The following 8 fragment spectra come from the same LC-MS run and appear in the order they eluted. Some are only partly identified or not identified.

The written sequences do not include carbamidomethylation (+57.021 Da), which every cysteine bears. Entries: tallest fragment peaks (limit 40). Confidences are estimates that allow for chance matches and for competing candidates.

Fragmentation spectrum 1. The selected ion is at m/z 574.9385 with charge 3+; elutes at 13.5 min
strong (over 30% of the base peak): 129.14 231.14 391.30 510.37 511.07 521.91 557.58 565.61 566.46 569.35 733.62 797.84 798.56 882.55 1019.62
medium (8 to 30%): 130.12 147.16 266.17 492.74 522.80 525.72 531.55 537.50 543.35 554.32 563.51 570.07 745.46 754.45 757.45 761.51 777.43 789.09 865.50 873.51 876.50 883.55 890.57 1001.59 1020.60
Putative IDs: not identified

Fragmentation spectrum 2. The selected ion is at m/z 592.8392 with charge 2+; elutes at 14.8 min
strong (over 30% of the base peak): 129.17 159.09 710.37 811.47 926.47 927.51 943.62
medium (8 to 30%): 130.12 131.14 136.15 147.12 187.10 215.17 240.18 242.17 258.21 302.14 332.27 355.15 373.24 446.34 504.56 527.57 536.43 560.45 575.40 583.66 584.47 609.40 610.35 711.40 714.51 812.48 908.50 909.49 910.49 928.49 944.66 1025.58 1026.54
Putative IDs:
* LQATLRGPNSK (prob. 60%)
Explained peaks: 129.17 (y1-H2O) | 147.12 (y1) | 242.17 (b2) | 527.57 (b5 or y10-H2O^2) | 536.43 (y10^2) | 583.66 (precursor-H2O^2) | 926.47 (y9-NH3) | 927.51 (y9-NH3+i) | 943.62 (y9) | 944.66 (y9+i)

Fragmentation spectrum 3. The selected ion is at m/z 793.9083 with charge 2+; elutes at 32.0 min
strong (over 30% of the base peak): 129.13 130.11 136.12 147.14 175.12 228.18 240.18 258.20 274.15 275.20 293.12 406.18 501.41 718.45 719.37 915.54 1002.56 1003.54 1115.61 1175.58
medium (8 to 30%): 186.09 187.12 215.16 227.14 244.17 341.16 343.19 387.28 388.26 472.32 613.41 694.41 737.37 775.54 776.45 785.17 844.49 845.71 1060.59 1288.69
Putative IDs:
* GAVALDSEQNTVQVR (prob. 98%)
Explained peaks: 129.13 (b2) | 175.12 (y1) | 228.18 (b3) | 274.15 (y2) | 501.41 (y4) | 785.17 (precursor-H2O^2) | 844.49 (y7) | 1060.59 (y9) | 1175.58 (y10) | 1288.69 (y11)

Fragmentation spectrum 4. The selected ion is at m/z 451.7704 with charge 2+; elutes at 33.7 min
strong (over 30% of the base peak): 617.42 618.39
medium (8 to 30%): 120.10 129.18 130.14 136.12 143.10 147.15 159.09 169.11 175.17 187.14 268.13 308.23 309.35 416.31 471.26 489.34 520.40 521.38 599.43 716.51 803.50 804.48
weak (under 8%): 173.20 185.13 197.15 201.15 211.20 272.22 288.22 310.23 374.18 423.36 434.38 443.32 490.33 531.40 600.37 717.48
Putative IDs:
* VSVPPLYK (prob. 99%)
Explained peaks: 129.18 (y1-H2O) | 136.12 (imm(Y)) | 147.15 (y1) | 159.09 (a2) | 169.11 (b2-H2O) | 187.14 (b2) | 268.13 (b3-H2O) | 309.35 (y5^2) | 310.23 (y2) | 423.36 (y3) | 520.40 (y4) | 521.38 (y4+i) | 599.43 (y5-H2O) | 617.42 (y5) | 618.39 (y5+i) | 716.51 (y6) | 717.48 (y6+i) | 803.50 (y7) | 804.48 (y7+i)

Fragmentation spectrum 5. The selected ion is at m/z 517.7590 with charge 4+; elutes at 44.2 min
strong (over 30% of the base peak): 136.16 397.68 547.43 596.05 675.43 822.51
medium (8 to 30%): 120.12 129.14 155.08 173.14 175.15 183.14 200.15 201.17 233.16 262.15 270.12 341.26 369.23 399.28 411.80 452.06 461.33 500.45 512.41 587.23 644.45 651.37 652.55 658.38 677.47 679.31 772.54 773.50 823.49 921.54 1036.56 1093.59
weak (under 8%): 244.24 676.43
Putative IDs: no confident match

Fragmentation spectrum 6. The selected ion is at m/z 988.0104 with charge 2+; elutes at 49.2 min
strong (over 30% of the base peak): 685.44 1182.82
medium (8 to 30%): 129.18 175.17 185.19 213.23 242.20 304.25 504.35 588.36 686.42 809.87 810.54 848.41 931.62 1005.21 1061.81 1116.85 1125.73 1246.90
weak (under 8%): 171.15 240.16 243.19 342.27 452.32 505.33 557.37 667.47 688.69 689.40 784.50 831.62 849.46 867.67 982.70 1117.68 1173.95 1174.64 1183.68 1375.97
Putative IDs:
* GIALNSSYASNIVPPQESK (prob. 90%)
Explained peaks: 129.18 (y1-H2O) | 171.15 (b2) | 242.20 (b3) | 452.32 (b5-NH3) | 588.36 (y5) | 667.47 (y6-H2O) | 685.44 (y6) | 686.42 (y6+i) | 784.50 (y7) | 867.67 (y16^2) | 1174.64 (b12-NH3)

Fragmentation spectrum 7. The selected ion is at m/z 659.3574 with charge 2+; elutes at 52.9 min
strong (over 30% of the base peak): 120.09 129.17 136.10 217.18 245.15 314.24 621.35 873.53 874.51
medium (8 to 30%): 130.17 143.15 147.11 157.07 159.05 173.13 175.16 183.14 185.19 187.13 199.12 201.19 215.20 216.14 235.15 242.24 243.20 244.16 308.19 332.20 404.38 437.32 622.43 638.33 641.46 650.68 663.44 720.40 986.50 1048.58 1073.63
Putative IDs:
* MLSIPIGSDGSLK (prob. 95%)
Explained peaks: 129.17 (y1-H2O) | 147.11 (y1) | 217.18 (a2) | 242.24 (y2-H2O) | 243.20 (y2-NH3) | 245.15 (b2) | 314.24 (b3-H2O) | 332.20 (b3) | 404.38 (y4) | 437.32 (y9^2) | 650.68 (precursor-H2O^2) | 663.44 (y7) | 873.53 (y9) | 874.51 (y9+i) | 986.50 (y10) | 1073.63 (y11)

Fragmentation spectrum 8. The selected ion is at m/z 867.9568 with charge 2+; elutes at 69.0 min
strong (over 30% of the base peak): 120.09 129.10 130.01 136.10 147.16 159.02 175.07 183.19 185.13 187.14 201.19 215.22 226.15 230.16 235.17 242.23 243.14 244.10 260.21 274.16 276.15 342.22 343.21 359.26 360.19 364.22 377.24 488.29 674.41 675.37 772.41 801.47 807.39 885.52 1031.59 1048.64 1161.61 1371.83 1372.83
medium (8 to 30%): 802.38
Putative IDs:
* M[Oxidation]SEPILYLQEVLQR (prob. 98%)
Explained peaks: 120.09 (a1) | 136.10 (imm(Y)) | 175.07 (y1) | 235.17 (b2) | 364.22 (b3) | 772.41 (y6) | 885.52 (y7) | 1048.64 (y8) | 1161.61 (y9) | 1371.83 (y11) | 1372.83 (y11+i)

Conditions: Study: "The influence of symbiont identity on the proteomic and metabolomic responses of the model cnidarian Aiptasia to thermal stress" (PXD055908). The sample was sourced from Exaiptasia diaphana. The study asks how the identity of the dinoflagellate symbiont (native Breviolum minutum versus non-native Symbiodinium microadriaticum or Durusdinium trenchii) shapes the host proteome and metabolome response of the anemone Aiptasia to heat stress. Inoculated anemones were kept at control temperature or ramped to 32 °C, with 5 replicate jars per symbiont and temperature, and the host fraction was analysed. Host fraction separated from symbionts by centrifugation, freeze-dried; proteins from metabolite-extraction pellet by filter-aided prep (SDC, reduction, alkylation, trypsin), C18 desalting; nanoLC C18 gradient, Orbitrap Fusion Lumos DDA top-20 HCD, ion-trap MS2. Sample conditions: material: host tissue fraction (symbionts removed). Digested with trypsin. Tandem mass spectra were obtained on Orbitrap Fusion Lumos by means of HCD fragmentation. Fragment m/z values are accurate only to about 0.5.